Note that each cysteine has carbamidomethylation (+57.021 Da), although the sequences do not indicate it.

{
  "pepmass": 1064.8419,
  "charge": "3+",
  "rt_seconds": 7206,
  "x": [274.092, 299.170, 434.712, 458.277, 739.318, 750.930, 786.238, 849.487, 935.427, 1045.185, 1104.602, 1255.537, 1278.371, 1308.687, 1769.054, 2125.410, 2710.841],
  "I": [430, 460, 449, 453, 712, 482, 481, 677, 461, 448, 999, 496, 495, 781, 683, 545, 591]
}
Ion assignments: 849.487 -> y(8), 1104.602 -> y(11), 1308.687 -> y(13), 739.318 -> b(6), 1255.537 -> b(11), 299.170 -> LGQ internal
ID: MNNHELLGQSMIESGNEFGPGTAYGNALIK (prob. 0.60) or none of these (prob. 0.40)
Precursor neutral mass: 3191.504 Da

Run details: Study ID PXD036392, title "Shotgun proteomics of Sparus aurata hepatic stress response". Species of origin: Sparus aurata. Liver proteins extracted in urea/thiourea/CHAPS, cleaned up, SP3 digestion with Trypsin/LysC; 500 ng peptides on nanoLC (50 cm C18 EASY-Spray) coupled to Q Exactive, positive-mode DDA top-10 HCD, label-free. Sample conditions: material: liver; trial: overcrowding; time: 54 days. Cleavage enzyme: trypsin. These spectra were measured on Q Exactive.